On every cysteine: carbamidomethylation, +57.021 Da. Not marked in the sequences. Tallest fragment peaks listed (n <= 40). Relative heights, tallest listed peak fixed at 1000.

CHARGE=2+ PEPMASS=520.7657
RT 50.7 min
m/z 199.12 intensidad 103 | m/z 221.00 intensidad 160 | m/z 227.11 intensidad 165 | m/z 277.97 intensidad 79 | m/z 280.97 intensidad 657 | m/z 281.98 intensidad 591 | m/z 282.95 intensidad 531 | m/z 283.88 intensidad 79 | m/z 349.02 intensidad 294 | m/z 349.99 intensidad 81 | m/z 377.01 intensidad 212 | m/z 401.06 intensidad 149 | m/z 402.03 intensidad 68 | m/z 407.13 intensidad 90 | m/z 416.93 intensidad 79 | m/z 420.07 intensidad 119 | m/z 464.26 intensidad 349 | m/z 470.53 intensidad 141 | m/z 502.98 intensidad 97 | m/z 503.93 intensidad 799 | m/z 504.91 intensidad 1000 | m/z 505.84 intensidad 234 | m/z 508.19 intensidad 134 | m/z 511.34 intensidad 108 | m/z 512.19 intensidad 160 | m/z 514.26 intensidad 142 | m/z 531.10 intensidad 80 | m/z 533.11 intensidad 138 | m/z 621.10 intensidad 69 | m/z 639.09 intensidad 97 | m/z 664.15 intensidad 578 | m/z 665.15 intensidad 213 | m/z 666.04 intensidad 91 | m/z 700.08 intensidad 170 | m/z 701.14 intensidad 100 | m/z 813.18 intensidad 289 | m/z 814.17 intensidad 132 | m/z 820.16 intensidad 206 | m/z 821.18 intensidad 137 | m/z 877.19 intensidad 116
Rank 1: YGGVMLWSK (0.99)
Modifications: none | Elemental formula: C49H73N11O12S | Calculated monoisotopic mass: 1039.5161 Da | Intensity explained: 27% | Backbone bonds with an ion: 6 of 8 | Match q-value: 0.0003 | Stretches of unproven order: W7-K9
Interpreted peaks:
b(2)+	221.00
b(3)+	277.97
a(4)+	349.02
b(4)+	377.01
y(3)+	420.07
b(5)+	508.19
y(4)+	533.11
b(6)+	621.10
y(5)+	664.15
y(5)+ M+1	665.15
y(7)+	820.16
y(7)+ M+1	821.18
y(8)+	877.19

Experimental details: Proteolytic enzyme: trypsin. Ion dissociation was performed by CID. Fragments were measured at unit resolution, so match them within 0.5 m/z.